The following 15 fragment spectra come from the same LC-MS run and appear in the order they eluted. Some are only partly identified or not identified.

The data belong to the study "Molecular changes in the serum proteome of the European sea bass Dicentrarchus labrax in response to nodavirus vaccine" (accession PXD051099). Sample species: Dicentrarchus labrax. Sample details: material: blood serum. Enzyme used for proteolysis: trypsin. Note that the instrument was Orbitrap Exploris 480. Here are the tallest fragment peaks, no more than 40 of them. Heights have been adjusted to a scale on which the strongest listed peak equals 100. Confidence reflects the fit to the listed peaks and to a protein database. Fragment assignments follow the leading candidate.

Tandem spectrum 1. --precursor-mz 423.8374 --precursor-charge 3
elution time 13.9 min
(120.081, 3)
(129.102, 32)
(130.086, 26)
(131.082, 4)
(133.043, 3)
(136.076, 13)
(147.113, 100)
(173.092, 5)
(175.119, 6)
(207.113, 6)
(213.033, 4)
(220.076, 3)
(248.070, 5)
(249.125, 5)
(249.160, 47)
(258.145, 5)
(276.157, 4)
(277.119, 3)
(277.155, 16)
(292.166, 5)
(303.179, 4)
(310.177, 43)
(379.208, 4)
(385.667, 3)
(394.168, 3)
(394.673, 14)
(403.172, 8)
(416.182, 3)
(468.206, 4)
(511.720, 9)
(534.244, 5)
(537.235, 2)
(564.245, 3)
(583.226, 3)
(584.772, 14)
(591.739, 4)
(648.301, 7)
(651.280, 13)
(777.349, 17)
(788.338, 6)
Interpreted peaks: 147.113 y1, 276.157 y2, 564.245 y4, 651.280 y5, 788.338 y6, 394.673 y6^2, 468.206 y7^2, 511.720 y8^2, 591.739 y9^2, 248.070 b2, 129.102 y1-H2O, 130.086 y1-NH3, 258.145 y2-H2O, 385.667 y6-H2O^2, 583.226 y9-NH3^2, 220.076 a2, 120.081 immonium F, 133.043 immonium C(cam)
Candidate: SC[+57.0215]SFHSC[+57.0215]QQ[+0.9840]K - 95%
Modifications: carbamidomethylation on C2, carbamidomethylation on C7 and deamidation on Q9
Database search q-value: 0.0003

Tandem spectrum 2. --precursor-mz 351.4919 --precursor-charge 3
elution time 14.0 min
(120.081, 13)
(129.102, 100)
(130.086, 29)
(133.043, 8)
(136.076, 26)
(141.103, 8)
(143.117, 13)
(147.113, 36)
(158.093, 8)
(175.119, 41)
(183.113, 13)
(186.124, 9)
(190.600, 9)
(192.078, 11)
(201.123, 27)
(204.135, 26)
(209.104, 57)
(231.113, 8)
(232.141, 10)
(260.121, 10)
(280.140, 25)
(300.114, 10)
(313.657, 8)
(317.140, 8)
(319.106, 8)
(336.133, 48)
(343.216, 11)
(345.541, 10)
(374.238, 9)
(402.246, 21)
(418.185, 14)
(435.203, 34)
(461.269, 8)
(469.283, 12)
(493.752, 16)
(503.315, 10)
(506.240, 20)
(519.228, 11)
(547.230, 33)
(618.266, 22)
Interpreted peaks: 336.133 y2, 435.203 y3, 506.240 y4, 317.140 b2, 418.185 b3, 547.230 b4, 618.266 b5, 158.093 y1-H2O, 319.106 y2-NH3, 300.114 b2-NH3, 133.043 a1
Candidate: C[+57.0215]RTEAVC[+57.0215]R[+0.9840] - 60% / something unlisted - 40%

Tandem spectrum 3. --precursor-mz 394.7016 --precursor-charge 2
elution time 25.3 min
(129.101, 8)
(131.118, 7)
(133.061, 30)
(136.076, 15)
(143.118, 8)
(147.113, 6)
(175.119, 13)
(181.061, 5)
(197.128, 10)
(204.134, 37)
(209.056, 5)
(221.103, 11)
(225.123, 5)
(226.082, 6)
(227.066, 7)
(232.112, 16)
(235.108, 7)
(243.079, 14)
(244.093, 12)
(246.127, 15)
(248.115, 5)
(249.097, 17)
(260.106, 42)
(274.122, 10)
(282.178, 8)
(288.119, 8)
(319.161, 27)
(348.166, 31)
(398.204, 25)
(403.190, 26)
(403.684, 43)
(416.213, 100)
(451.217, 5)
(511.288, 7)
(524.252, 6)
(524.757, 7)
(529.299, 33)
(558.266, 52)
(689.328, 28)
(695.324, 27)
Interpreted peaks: 147.113 y1, 204.134 y2, 319.161 y3, 416.213 y4, 529.299 y5, 689.328 y6, 260.106 b2, 129.101 y1-H2O, 398.204 y4-H2O, 232.112 a2
Candidate: VC[+57.0215]LPN[+0.9840]GK - 99%
Modifications: carbamidomethylation on C2 and deamidation on N5
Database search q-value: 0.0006
Protein match: C3/C5 convertase (LOC127363596, A0A8C4EH92)
Position in protein: 151-157

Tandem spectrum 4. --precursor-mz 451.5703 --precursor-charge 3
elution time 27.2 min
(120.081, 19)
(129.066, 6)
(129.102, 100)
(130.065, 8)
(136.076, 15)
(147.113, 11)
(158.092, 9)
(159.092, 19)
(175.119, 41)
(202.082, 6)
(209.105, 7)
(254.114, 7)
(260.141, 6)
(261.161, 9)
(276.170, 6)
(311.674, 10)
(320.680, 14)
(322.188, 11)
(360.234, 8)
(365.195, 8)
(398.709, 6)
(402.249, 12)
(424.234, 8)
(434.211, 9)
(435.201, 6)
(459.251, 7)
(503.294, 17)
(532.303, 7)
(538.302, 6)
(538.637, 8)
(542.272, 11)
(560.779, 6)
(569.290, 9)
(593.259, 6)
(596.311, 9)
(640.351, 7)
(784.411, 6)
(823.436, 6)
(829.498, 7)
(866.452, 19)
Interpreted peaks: 175.119 y1, 459.251 y3, 596.311 y4, 823.436 y6, 569.290 y8^2, 158.092 y1-NH3, 560.779 y8-NH3^2, 365.195 internal NIH, 542.272 internal WQNI, 120.081 immonium F, 159.092 immonium W
Candidate: SKWQNIHFHR - 99%
Modifications: none
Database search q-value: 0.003
Protein match: calcium/calmodulin-dependent protein kinase (camk2d1, A0A8C4HNH2)
Position in protein: 486-495

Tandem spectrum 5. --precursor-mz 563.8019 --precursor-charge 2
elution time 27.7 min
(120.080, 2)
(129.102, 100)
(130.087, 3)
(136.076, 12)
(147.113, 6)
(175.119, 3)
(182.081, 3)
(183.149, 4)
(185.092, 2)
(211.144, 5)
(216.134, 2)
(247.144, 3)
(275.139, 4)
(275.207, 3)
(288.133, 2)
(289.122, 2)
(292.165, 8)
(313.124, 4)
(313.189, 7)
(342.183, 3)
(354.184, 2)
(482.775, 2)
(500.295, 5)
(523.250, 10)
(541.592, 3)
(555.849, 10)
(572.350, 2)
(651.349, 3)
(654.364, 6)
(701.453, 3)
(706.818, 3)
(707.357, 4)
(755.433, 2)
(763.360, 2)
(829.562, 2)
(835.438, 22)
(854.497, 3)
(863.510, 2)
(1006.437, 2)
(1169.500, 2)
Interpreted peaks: 182.081 y1, 313.124 y2, 523.250 y4, 651.349 y5, 835.438 y7, 292.165 b2, 275.139 b2-NH3, 313.189 internal KPS, 342.183 internal PIM, 654.364 internal PSKPIM, 136.076 immonium Y
Candidate: YKPSKPIMY - 98%
Modifications: none
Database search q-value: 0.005

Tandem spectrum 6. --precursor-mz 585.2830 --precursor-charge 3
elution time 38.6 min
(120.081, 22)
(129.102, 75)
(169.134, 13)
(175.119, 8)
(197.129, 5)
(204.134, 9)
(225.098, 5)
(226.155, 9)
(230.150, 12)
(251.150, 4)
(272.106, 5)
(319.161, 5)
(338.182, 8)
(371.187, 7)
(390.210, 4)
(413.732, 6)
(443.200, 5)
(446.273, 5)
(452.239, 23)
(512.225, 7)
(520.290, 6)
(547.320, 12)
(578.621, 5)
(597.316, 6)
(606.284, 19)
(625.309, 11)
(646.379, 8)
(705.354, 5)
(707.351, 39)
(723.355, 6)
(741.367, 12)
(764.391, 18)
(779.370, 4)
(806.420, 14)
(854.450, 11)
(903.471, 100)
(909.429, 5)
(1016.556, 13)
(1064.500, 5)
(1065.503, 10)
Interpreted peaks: 204.134 y2, 319.161 y3, 646.379 y6, 272.106 b2, 129.102 y1-H2O
Candidate: C[+39.9949]KPC[+57.0215]HNGGTLTLLDGK - 40% / something unlisted - 60%

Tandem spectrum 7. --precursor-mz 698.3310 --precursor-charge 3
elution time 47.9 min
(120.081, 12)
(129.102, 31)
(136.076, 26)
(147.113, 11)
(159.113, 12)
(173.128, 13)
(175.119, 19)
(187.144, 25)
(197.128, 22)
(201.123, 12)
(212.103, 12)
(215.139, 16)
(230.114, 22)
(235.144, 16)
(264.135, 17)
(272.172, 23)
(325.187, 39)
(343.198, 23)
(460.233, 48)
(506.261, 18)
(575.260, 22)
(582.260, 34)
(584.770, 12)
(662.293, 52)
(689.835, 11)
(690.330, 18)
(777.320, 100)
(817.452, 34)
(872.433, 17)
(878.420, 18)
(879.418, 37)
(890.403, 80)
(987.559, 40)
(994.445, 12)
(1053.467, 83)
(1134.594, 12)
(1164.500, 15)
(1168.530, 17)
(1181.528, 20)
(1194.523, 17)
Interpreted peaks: 147.113 y1, 197.128 y3^2, 1168.530 y10, 584.770 y10^2, 129.102 y1-H2O, 1053.467 y9-H2O, 120.081 immonium F
Candidate: LPAC[+57.0215]PRQ[+0.9840]TPNC[+57.0215]DTTSFVK - 25% / LPAC[+57.0215]PR[+0.9840]QTPNC[+57.0215]DTTSFVK - 10% / something unlisted - 65%

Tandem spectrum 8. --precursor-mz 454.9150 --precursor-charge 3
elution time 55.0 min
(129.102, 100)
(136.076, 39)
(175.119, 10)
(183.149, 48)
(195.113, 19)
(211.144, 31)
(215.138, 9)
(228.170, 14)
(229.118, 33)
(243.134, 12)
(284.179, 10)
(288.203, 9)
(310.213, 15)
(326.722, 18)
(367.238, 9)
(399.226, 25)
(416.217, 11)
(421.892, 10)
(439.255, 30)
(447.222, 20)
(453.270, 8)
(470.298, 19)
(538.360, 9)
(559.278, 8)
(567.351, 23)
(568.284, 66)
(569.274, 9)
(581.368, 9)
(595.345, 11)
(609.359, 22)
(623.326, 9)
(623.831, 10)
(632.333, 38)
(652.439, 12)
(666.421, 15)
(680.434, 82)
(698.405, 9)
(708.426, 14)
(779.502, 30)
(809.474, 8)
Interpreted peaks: 175.119 y1, 288.203 y2, 447.222 y7^2, 568.284 y9^2, 632.333 y10^2, 421.892 y10^3, 228.170 b2, 470.298 b4, 567.351 b5, 284.179 b5^2, 680.434 b6, 779.502 b7, 559.278 y9-H2O^2, 623.326 y10-H2O^2, 211.144 b2-NH3, 453.270 b4-NH3, 652.439 a6, 215.138 internal LE-CO, 243.134 internal LE, 310.213 internal PIV, 439.255 internal EPIV, 623.831 y10-H2O^2 13C
Candidate: VKLEPIVEELR plus a calcium ion in place of two protons (+37.947 Da), site not determined - 90%
Protein match: Apolipoprotein A-I (LOC127362115, A0A8P4GDQ8)
Position in protein: 159-169

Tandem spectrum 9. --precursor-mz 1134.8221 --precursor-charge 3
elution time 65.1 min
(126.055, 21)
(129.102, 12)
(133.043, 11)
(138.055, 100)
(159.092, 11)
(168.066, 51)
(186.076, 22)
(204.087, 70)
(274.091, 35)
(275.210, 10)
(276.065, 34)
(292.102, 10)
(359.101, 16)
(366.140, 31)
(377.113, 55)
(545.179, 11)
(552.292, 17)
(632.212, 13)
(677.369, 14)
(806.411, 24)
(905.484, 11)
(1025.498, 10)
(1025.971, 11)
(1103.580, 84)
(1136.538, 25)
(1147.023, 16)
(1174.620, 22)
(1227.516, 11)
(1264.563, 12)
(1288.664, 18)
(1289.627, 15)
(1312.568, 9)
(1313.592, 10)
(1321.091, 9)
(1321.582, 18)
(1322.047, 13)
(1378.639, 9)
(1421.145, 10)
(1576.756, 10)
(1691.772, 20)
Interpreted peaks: 275.210 y2, 677.369 y5, 806.411 y6, 905.484 y7, 276.065 b2, 377.113 b3, 129.102 y1-H2O, 359.101 b3-H2O, 545.179 b4-H2O, 632.212 b5-H2O, 133.043 a1, 159.092 immonium W
Candidate: C[+57.0215]DTWSINSM[+15.9949]GADGTTVDC[+57.0215]RN[+0.9840]APAVEEC[+57.0215]LKK - 35% / C[+57.0215]DTWSIN[+0.9840]SM[+15.9949]GADGTTVDC[+57.0215]RNAPAVEEC[+57.0215]LKK - 20% / something unlisted - 45%

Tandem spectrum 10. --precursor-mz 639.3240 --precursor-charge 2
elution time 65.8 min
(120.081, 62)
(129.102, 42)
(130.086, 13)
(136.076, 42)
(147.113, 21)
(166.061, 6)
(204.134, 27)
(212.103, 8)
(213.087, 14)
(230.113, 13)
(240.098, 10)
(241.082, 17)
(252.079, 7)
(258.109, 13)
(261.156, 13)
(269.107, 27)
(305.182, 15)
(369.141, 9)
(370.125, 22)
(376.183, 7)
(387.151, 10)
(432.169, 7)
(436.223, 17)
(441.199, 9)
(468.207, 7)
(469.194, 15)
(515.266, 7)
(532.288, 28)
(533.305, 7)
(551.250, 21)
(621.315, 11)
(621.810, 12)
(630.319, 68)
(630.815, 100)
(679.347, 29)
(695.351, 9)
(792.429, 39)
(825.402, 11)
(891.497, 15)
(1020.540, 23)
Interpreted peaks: 147.113 y1, 204.134 y2, 305.182 y3, 436.223 y4, 551.250 y5, 679.347 y6, 792.429 y7, 891.497 y8, 1020.540 y9, 258.109 b2, 387.151 b3, 129.102 y1-H2O, 130.086 y1-NH3, 240.098 b2-H2O, 241.082 b2-NH3, 369.141 b3-H2O, 370.125 b3-NH3, 468.207 b4-H2O, 469.194 b4-NH3, 825.402 b7-NH3, 230.113 a2, 630.319 precursor-H2O^2, 630.815 precursor-NH3^2
Candidate: QEEVLKDMTGK - 99%
Modifications: none
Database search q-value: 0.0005

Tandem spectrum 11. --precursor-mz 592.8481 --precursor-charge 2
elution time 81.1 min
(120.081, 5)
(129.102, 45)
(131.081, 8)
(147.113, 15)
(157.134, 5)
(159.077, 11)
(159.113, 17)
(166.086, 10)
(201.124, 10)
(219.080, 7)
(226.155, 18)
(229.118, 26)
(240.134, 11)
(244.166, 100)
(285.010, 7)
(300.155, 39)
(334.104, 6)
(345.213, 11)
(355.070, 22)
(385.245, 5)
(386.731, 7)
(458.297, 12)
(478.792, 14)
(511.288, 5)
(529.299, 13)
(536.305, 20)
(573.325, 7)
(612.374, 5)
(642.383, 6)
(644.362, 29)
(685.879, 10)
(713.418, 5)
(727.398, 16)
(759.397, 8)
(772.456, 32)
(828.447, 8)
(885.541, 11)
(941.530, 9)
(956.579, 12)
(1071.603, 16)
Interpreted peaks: 147.113 y1, 244.166 y2, 345.213 y3, 458.297 y4, 573.325 y5, 644.362 y6, 772.456 y7, 386.731 y7^2, 885.541 y8, 956.579 y9, 478.792 y9^2, 1071.603 y10, 536.305 y10^2, 229.118 b2, 300.155 b3, 612.374 b6, 727.398 b7, 941.530 b9, 129.102 y1-H2O, 226.155 y2-H2O, 201.124 a2
Candidate: IDALKADITPK - 99%
Modifications: none
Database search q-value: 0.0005
Protein match: Apolipoprotein A-I (LOC127362115, A0A8P4GDQ8)
Position in protein: 110-120

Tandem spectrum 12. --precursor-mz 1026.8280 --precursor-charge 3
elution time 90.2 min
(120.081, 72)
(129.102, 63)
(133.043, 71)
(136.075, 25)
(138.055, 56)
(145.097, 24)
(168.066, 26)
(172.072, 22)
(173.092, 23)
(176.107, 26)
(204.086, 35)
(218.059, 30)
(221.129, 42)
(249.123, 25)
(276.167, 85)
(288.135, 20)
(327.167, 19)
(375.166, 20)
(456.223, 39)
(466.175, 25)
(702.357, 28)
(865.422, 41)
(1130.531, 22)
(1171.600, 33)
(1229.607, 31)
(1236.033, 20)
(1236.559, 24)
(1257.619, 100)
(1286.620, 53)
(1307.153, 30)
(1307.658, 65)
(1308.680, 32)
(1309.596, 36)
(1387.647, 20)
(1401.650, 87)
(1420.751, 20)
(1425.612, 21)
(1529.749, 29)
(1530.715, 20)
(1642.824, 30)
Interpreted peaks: 276.167 y2, 1130.531 y9, 1229.607 y10, 1286.620 y11, 1401.650 y12, 1529.749 y13, 1642.824 y14, 1171.600 y22^2, 1257.619 y24^2, 1307.153 y25^2, 249.123 b2, 466.175 b4, 288.135 b3-H2O, 221.129 a2, 218.059 internal GC[+57.0215], 120.081 immonium F, 133.043 immonium C(cam), 136.075 immonium Y, 1307.658 y25^2 13C
Candidate: FTGC[+57.0215]VGDSGSLNAAVLKN[+0.9840]GVNMFAIYDTR - 90%
Modifications: carbamidomethylation on C4 and deamidation on N18
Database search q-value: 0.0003
Protein match: C1q domain-containing protein (LOC127368400, A0A8P4KRU9)
Position in protein: 122-150

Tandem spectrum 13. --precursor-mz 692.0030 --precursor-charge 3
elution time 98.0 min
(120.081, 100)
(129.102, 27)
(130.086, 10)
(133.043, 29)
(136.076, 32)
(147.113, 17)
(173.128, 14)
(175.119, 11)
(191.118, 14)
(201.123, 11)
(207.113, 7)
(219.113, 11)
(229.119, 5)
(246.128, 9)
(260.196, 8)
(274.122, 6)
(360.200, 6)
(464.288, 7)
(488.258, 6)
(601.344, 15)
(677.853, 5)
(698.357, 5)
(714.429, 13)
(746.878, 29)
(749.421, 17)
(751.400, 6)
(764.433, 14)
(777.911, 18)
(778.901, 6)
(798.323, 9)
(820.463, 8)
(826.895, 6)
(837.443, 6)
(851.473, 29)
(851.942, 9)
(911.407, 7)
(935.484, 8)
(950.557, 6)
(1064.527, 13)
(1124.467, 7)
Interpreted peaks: 147.113 y1, 464.288 y4, 749.421 y7, 820.463 y8, 935.484 y9, 1064.527 y10, 798.323 b7, 911.407 b8, 129.102 y1-H2O, 130.086 y1-NH3, 274.122 b3-H2O, 207.113 a2, 191.118 internal AF-CO, 201.123 internal VE-CO, 219.113 internal AF, 229.119 internal VE, 120.081 immonium F, 133.043 immonium C(cam), 136.076 immonium Y
Candidate: YAGAFQC[+57.0215]LVEDAGEVAFVK - 90%
Modifications: carbamidomethylation on C7
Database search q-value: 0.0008

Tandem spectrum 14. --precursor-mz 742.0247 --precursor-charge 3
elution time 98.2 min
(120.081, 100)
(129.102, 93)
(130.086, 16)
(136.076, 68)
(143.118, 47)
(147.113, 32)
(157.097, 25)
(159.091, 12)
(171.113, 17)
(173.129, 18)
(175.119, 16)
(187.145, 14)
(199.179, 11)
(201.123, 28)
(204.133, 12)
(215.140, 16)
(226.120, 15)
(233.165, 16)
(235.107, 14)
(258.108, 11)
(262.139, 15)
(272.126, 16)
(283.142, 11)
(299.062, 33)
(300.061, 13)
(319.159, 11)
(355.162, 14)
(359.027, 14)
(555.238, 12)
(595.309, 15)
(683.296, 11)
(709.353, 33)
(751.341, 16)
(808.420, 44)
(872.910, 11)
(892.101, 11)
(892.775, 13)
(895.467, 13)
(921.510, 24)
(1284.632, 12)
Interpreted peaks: 147.113 y1, 262.139 y2, 595.309 y5, 709.353 y6, 808.420 y7, 921.510 y8, 157.097 b2, 272.126 b3, 130.086 y1-NH3, 129.102 a2, 226.120 internal PQ, 235.107 internal FS, 258.108 internal QE, 355.162 internal PQE, 555.238 internal PQEAE, 683.296 internal PQEAEQ, 120.081 immonium F
Candidate: GVDFSNPQEAEQLVNSFVDK at M+1 - 90%
Modifications: none
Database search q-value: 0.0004
Protein match: Angiotensinogen (agt, A0A8C4E112)
Position in protein: 214-233

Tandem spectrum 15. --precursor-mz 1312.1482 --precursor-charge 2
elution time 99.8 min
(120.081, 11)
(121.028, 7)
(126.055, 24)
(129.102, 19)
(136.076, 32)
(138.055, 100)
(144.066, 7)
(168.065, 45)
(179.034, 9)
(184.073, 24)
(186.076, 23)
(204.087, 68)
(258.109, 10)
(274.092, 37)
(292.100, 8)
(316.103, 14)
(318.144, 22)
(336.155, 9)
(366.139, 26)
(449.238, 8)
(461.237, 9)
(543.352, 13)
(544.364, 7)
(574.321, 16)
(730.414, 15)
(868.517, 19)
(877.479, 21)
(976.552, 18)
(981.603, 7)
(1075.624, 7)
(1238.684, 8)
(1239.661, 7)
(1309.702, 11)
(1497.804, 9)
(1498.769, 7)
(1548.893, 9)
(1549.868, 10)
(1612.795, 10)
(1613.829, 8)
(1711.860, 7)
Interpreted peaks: 461.237 y4, 574.321 y5, 730.414 y7, 877.479 y8, 976.552 y9, 1075.624 y10, 1238.684 y11, 1309.702 y12, 1497.804 y14, 1612.795 y15, 1711.860 y16, 336.155 b3, 449.238 b4, 129.102 y1-H2O, 318.144 b3-H2O, 120.081 immonium F, 136.076 immonium Y
Candidate: ATYLFGEEVN[+0.9840]GMAYVVFGVIQEGK at M+1 - 90%
Modifications: deamidation on N10
Protein match: Complement component c3-1 (C3, F8R8R0)
Position in protein: 263-286